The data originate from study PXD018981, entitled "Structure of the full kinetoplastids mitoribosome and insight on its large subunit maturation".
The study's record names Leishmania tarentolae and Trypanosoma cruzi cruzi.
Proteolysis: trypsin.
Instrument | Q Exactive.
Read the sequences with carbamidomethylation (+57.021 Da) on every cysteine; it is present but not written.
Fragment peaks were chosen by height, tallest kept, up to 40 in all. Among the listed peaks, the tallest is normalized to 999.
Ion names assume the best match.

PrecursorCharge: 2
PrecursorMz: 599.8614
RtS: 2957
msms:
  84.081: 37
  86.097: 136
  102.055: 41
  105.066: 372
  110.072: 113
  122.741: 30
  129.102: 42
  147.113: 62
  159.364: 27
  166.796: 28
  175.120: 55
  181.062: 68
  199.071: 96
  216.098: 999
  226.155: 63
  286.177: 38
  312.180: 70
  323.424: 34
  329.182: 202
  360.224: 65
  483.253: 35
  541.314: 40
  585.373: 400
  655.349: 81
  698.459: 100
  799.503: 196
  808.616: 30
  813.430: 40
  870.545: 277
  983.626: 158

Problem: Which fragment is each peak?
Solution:
- y1, 147.113
- y4, 360.224
- y6, 585.373
- y7, 698.459
- y8, 799.503
- y9, 870.545
- y10, 983.626
- b2, 216.098
- b3, 329.182
- y1-H2O, 129.102
- y3-NH3, 286.177
- b2-NH3, 199.071
- b5-H2O, 483.253
- int(PK), 226.155
- imm K-NH3, 84.081
- imm L/I, 86.097

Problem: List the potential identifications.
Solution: SQLATIPKGGVK
Reliability: 99%
Other contenders: none

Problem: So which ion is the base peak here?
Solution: The m/z 216.098 peak is b2, meaning the first 2 residues (SQ), charge 1+.

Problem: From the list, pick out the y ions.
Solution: y1, y4, y6, y7, y8, y9 and y10.

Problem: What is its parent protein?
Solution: Uncharacterized protein (LtaPh_0305800, A0A640K7D3, Leishmania tarentolae), residues 353 to 364.

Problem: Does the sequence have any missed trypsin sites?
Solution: The chain stayed uncut after K8, which makes 1.